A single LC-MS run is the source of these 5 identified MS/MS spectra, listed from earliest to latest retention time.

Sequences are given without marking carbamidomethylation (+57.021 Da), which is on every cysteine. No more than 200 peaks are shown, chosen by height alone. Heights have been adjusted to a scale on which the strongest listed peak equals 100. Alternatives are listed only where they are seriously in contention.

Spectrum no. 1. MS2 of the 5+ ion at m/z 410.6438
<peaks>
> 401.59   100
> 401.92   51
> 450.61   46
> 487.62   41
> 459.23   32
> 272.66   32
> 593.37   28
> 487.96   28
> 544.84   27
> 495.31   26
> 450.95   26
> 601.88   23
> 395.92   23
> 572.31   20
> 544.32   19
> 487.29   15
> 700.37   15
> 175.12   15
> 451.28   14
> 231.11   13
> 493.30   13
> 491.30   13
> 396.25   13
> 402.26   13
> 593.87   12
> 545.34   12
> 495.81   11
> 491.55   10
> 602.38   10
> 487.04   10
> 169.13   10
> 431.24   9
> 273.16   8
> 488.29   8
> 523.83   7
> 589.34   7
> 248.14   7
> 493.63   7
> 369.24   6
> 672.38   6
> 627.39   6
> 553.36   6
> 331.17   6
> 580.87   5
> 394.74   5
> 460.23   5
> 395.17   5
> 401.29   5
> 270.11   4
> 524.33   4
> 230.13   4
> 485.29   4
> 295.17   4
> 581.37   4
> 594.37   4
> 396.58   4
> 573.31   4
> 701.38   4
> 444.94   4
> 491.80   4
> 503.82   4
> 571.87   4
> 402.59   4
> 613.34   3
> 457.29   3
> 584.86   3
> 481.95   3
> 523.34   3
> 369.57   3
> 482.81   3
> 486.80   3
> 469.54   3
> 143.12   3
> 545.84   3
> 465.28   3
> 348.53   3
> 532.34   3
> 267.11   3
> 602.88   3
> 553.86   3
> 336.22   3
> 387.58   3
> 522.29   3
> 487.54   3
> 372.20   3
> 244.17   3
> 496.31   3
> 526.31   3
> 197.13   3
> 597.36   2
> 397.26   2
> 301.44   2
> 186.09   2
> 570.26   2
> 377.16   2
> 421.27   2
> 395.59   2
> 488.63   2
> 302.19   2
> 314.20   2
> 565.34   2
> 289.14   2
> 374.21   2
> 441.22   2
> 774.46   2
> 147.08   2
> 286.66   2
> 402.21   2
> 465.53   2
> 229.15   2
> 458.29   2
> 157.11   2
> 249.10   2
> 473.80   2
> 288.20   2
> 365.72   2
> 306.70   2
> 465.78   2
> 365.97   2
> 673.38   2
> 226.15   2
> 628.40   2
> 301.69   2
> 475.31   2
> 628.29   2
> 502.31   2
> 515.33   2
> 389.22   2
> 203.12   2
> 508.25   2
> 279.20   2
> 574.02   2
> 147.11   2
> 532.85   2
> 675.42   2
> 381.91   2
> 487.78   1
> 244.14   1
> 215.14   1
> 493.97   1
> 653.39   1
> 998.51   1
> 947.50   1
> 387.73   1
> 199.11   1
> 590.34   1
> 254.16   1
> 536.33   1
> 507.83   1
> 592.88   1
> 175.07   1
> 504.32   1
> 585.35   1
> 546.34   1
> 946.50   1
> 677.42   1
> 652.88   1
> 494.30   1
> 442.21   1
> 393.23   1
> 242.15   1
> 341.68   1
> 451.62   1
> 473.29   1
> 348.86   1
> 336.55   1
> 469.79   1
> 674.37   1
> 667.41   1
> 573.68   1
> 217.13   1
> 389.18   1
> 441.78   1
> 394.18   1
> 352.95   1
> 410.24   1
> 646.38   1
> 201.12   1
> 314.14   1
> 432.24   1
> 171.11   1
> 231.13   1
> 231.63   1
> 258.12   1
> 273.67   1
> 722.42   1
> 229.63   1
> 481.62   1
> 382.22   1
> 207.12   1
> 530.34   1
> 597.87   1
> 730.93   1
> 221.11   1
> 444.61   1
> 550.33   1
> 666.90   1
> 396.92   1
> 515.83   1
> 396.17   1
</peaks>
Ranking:
1. SSRAGLQFPVGRVHRLLR, very high
Calculated monoisotopic mass: 2048.1868 Da
Precursor error: -2.0 ppm
Intensity explained: 59%
Neutral mass: 2048.183 Da
Order not fixed by the main ion series: V13-H14
Peak identities: 143.12 int. GL-28, 147.08 a2, 157.11 y1-18, 169.13 int. PV-28, 171.11 int. GL, 175.07 b2, 175.12 y1, 197.13 int. PV, 221.11 b5-18(2+), 242.15 int. LQ, 244.14 int. SR, 279.20 y4(2+), 286.66 b6(2+), 288.20 y2, 314.14 b3-17, 331.17 b3, 336.22 y8(3+), 336.55 y8(3+) 13C, 341.68 b7-18(2+), 369.24 y9(3+), 369.57 y9(3+) 13C, 372.20 int. SRAG, 374.21 a4, 397.26 y6(2+), 401.29 y3, 401.59 y10(3+), 401.92 y10(3+) 13C, 402.21 b4, 402.26 y10(3+) 13C2, 402.59 y10(3+) 13C3, 431.24 a5, 432.24 a5 13C, 441.22 b5-18, 450.61 y11(3+), 450.95 y11(3+) 13C, 451.28 y11(3+) 13C2, 451.62 y11(3+) 13C3, 459.23 b5, 460.23 b5 13C, 475.31 y7(2+), 493.30 y12(3+), 493.63 y12(3+) 13C, 493.97 y12(3+) 13C2, 494.30 y12(3+) 13C3, 495.31 y8-17(2+), 495.81 y8-17(2+) 13C, 496.31 y8-17(2+) 13C2, 503.82 y8(2+), 504.32 y8(2+) 13C, 522.29 b10(2+), 544.32 a6, 544.84 y9-17(2+), 545.34 y9-17(2+) 13C, 545.84 y9-17(2+) 13C2, 553.36 y9(2+), 553.86 y9(2+) 13C, 572.31 b6, 573.31 b6 13C, 573.68 y15(3+), 574.02 y15(3+) 13C, 593.37 y10-17(2+), 593.87 y10-17(2+) 13C, 594.37 y10-17(2+) 13C2, 601.88 y10(2+), 602.38 y10(2+) 13C, 602.88 y10(2+) 13C2, 666.90 y11-17(2+), 667.41 y11-17(2+) 13C, 672.38 a7, 673.38 a7 13C, 675.42 y11(2+), 677.42 y5-17, 700.37 b7, 701.38 b7 13C, 730.93 y12-17(2+)

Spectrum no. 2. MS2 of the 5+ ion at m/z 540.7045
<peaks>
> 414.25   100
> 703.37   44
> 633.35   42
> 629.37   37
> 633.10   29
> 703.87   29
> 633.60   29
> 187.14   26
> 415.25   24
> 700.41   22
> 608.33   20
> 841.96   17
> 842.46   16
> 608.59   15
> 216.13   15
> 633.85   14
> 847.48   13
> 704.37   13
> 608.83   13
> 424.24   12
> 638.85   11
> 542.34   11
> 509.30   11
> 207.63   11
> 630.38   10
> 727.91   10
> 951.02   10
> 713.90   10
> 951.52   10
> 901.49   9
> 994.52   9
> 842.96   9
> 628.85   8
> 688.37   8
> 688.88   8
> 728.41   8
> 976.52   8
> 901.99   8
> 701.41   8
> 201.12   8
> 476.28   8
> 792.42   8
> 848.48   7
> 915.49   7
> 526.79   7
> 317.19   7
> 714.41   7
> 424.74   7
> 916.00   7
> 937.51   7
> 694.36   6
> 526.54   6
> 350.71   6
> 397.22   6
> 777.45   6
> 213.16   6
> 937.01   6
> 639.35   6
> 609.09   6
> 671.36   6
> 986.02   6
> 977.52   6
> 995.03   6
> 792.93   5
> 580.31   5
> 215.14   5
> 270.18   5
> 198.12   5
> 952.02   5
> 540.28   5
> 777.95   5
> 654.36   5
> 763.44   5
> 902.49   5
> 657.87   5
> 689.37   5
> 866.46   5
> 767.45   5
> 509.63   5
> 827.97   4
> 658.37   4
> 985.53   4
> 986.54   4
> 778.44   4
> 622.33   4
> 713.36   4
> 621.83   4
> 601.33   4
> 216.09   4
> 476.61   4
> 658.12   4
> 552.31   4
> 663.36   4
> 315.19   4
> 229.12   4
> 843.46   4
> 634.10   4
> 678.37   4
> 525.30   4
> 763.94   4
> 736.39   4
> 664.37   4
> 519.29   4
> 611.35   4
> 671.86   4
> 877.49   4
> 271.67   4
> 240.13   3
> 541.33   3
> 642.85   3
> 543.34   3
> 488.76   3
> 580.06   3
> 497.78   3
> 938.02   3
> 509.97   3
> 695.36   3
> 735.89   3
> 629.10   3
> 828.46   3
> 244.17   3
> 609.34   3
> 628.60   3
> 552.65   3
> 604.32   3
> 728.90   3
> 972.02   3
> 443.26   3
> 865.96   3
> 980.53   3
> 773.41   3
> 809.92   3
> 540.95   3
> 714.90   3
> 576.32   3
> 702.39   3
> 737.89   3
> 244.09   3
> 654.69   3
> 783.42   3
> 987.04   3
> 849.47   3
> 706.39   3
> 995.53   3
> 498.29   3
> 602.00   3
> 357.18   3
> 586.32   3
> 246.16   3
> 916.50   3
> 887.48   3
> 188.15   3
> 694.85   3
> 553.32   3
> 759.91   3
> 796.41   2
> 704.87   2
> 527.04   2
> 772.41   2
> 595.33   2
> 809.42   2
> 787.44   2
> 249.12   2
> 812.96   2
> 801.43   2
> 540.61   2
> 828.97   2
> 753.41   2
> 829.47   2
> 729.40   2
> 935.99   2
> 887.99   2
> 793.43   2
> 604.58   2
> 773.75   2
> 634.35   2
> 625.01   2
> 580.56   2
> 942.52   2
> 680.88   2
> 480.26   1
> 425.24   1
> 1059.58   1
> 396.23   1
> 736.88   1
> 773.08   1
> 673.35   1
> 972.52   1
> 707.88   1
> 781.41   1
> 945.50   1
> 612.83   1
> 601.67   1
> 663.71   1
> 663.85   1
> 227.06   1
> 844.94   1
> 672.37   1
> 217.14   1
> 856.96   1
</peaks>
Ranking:
1. AVVIVDDRGRSTGKGIVEFASKPAAR, high
Calculated monoisotopic mass: 2698.4878 Da
Precursor error: -0.6 ppm
Intensity explained: 29%
Neutral mass: 2698.486 Da
Order not fixed by the main ion series: A1-V3, V5-G9, R10-K14, G15-I16, A25-R26
Peak identities: 207.63 y4(2+), 240.13 int. PAA, 246.16 y2, 270.18 b3, 271.67 y5(2+), 315.19 y6(2+), 317.19 y3, 350.71 y7(2+), 396.23 y4-18, 397.22 y4-17, 414.25 y4, 415.25 y4 13C, 424.24 y8(2+), 424.74 y8(2+) 13C, 425.24 y8(2+) 13C2, 488.76 y9(2+), 542.34 y5, 543.34 y5 13C, 576.32 b11-17(2+), 586.32 y11-17(2+), 629.37 y6, 630.38 y6 13C, 700.41 y7, 701.41 y7 13C, 727.91 b14(2+), 728.41 b14(2+) 13C, 728.90 b14(2+) 13C2, 729.40 b14(2+) 13C3, 773.08 y22(3+), 773.41 y22(3+) 13C, 773.75 y22(3+) 13C2, 801.43 y16-17(2+), 812.96 b16(2+), 847.48 y8, 848.48 y8 13C, 887.99 y17(2+), 976.52 y9, 977.52 y9 13C

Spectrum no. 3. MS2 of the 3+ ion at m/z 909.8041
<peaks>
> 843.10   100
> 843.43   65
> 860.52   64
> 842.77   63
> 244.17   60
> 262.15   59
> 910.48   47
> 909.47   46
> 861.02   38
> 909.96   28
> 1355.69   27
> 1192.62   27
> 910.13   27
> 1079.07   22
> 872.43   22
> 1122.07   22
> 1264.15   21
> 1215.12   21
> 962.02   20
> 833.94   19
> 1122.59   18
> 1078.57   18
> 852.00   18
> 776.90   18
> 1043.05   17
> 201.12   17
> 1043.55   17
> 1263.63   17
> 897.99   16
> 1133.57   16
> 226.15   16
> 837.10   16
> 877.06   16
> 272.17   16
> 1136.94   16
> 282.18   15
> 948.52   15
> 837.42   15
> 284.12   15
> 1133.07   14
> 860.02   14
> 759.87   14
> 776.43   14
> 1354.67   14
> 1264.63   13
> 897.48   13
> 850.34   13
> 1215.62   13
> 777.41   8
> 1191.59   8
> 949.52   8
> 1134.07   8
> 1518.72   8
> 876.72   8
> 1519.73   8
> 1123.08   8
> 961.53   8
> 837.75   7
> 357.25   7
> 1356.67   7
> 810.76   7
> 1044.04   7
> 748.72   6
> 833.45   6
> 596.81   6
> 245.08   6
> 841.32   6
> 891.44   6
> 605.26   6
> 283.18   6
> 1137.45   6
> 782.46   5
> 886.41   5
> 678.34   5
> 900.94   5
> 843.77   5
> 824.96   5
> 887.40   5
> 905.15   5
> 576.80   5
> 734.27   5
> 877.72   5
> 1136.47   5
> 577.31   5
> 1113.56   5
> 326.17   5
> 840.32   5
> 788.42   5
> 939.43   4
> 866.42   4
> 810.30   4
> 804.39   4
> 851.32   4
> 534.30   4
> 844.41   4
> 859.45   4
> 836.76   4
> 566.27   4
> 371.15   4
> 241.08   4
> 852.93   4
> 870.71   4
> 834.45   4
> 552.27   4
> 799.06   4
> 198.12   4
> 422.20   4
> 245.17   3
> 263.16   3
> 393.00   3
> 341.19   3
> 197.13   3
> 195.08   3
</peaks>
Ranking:
1. LSPGESAYQKLGLTEAHKWRPDSR isolated at M+1, high
Calculated monoisotopic mass: 2725.3936 Da
Intensity explained: 36%
Neutral mass: 2726.390 Da (M+1 peak)
Order not fixed by the main ion series: L1-S2, G4-E5, G12-E15, A16-D22, S23-R24
Peak identities: 201.12 b2, 262.15 y2, 263.16 y2 13C, 284.12 int. PGE, 371.15 int. SPGE, 576.80 y9(2+), 776.90 y13(2+), 833.45 y14(2+), 842.77 y22(3+), 843.10 y22(3+) 13C, 843.43 y22(3+) 13C2, 843.77 y22(3+) 13C3, 897.48 y15(2+), 897.99 y15(2+) 13C, 961.53 y16(2+), 962.02 y16(2+) 13C, 1043.05 y17(2+), 1043.55 y17(2+) 13C, 1078.57 y18(2+), 1079.07 y18(2+) 13C, 1113.56 y19-17(2+), 1122.07 y19(2+), 1215.12 y21(2+), 1215.62 y21(2+) 13C, 1263.63 y22(2+)

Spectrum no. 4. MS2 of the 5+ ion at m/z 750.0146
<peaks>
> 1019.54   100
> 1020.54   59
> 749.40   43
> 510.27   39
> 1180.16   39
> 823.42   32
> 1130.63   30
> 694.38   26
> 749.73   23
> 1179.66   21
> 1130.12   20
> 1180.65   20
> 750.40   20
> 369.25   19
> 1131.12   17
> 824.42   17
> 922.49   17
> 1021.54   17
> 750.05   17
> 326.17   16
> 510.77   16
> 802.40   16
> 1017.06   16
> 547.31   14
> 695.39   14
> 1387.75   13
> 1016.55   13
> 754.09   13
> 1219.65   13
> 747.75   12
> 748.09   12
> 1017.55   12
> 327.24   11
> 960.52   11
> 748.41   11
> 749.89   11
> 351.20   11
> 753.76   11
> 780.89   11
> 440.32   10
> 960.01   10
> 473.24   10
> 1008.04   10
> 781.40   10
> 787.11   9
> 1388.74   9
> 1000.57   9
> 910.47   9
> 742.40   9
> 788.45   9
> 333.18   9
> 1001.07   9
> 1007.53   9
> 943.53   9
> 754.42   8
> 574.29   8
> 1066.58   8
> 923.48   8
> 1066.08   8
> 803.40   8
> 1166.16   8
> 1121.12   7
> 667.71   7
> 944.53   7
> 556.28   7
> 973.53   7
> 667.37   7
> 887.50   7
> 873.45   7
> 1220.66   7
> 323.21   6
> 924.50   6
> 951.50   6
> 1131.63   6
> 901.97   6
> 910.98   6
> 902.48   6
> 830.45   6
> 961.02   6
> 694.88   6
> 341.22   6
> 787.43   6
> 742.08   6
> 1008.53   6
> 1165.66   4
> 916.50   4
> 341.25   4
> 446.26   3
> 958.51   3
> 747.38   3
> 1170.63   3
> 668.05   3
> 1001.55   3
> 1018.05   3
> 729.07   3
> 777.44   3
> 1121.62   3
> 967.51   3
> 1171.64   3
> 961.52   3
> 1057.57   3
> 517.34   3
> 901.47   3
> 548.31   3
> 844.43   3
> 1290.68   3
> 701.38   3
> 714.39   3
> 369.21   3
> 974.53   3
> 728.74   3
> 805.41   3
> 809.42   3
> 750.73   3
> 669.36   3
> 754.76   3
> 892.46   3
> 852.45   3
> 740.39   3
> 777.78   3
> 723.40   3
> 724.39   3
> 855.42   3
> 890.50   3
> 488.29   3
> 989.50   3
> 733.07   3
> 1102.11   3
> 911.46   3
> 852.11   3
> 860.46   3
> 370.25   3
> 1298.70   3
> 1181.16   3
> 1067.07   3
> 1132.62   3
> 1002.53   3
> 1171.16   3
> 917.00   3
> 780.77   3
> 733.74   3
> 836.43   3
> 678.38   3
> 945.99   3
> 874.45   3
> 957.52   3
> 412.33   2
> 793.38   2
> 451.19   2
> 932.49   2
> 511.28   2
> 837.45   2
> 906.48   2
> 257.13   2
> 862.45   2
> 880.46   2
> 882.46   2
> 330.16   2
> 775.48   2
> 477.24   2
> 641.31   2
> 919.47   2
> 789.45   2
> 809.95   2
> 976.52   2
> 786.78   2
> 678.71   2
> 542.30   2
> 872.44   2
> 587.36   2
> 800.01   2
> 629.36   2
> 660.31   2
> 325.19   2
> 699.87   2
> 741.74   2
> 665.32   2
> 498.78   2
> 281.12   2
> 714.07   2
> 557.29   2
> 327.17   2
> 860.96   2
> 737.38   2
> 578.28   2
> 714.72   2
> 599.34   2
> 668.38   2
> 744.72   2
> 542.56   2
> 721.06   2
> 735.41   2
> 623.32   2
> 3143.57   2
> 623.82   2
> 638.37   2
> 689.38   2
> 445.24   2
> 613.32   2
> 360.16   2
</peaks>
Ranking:
1. VKVLPTHDASKVKASGPGLNTTGVPASLPVEFTIDAK isolated at M+1, high
Calculated monoisotopic mass: 3744.0462 Da
Intensity explained: 51%
Neutral mass: 3745.037 Da (M+1 peak)
Order not fixed by the main ion series: V1-V3, P5-H7, A9-V12, K13-L19, T21-G23, D35-K37
Peak identities: 325.19 int. GPGL, 326.17 int. PVE, 327.17 int. PVE 13C, 327.24 b3, 330.16 int. TID, 333.18 y3, 341.25 int. KVL, 369.21 int. PASL, 412.33 a4, 440.32 b4, 446.26 y4, 451.19 int. PTHD, 473.24 int. PVEF, 510.27 y9(2+), 510.77 y9(2+) 13C, 511.28 y9(2+) 13C2, 547.31 y5, 548.31 y5 13C, 574.29 int. PVEFT, 629.36 b19(3+), 638.37 b12(2+), 667.37 b20(3+), 667.71 b20(3+) 13C, 668.05 b20(3+) 13C2, 694.38 y6, 695.39 y6 13C, 753.76 b23(3+), 754.09 b23(3+) 13C, 754.42 b23(3+) 13C2, 754.76 b23(3+) 13C3, 775.48 b7, 786.78 b24(3+), 787.11 b24(3+) 13C, 805.41 y7-18, 823.42 y7, 824.42 y7 13C, 890.50 b8, 922.49 y8, 943.53 b19(2+), 1000.57 b20(2+), 1001.07 b20(2+) 13C, 1019.54 y9, 1020.54 y9 13C, 1021.54 y9 13C2, 1121.12 b23-18(2+), 1121.62 b23-18(2+) 13C, 1130.12 b23(2+), 1130.63 b23(2+) 13C, 1131.12 b23(2+) 13C2, 1131.63 b23(2+) 13C3, 1132.62 y10, 1171.16 b24-17(2+), 1179.66 b24(2+), 1180.16 b24(2+) 13C, 1180.65 b24(2+) 13C2, 1181.16 b24(2+) 13C3, 1219.65 y11, 1220.66 y11 13C, 1290.68 y12, 1298.70 b27-17(2+), 1387.75 y13

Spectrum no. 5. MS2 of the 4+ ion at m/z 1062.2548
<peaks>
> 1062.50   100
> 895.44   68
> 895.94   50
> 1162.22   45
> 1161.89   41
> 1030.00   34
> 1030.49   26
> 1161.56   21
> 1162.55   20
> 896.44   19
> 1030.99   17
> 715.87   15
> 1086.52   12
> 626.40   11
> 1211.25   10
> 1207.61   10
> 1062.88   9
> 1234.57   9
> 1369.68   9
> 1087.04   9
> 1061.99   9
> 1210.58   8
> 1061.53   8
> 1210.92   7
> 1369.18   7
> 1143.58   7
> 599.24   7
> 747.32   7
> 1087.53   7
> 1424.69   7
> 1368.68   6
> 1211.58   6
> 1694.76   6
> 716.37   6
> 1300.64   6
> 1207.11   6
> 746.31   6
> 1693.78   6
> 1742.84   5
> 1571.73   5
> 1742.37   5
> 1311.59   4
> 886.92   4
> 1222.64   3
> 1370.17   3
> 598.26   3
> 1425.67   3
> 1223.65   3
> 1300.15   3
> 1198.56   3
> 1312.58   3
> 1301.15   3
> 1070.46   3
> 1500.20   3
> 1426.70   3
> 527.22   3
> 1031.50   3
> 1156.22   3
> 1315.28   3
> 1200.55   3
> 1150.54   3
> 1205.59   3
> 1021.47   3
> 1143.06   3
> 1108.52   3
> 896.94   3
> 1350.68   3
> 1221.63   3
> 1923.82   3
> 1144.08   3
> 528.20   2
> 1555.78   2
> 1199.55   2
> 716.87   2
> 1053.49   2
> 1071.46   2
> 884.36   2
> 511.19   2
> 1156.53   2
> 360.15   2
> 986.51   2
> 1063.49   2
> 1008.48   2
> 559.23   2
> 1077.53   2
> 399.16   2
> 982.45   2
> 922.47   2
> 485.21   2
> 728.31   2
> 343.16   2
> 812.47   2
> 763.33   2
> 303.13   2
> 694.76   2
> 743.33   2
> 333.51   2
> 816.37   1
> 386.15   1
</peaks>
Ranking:
1. SNTGGQAFPQCVFDHWQILPGDPFDNSSRPSQVVAETR isolated at M+1, high
Calculated monoisotopic mass: 4243.9770 Da
Intensity explained: 62%
Neutral mass: 4244.990 Da (M+1 peak)
Order not fixed by the main ion series: S1-T3, G5-A7, P9-D14, P20-D22, P23-D25, N26-R29, P30-R38
Peak identities: 303.13 b3, 360.15 b4, 386.15 int. PQC, 399.16 b5-18, 485.21 int. PQCV, 527.22 b6-18, 528.20 b6-17, 598.26 b7-18, 599.24 b7-17, 715.87 y13(2+), 716.37 y13(2+) 13C, 716.87 y13(2+) 13C2, 746.31 b8-17, 747.32 int. PQCVFD, 763.33 b8, 886.92 y16-17(2+), 895.44 y16(2+), 895.94 y16(2+) 13C, 896.44 y16(2+) 13C2, 896.94 y16(2+) 13C3, 986.51 y9, 1021.47 y19-17(2+), 1030.00 y19(2+), 1030.49 y19(2+) 13C, 1030.99 y19(2+) 13C2, 1077.53 y20-18(2+), 1086.52 y20(2+), 1143.06 y21(2+), 1161.56 y30(3+), 1161.89 y30(3+) 13C, 1162.22 y30(3+) 13C2, 1162.55 y30(3+) 13C3, 1207.11 y22(2+), 1207.61 y22(2+) 13C, 1210.58 y31(3+), 1210.92 y31(3+) 13C, 1211.25 y31(3+) 13C2, 1211.58 y31(3+) 13C3, 1300.15 y23(2+), 1368.68 y24(2+), 1369.18 y24(2+) 13C, 1369.68 y24(2+) 13C2, 1370.17 y24(2+) 13C3

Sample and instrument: The sample is from Homo sapiens. Recorded for this sample: clinical group: rheumatoid arthritis; material: CD14+ monocytes; method: LC-MS/MS Q Exactive. The sample was digested using trypsin. Fragmentation by HCD.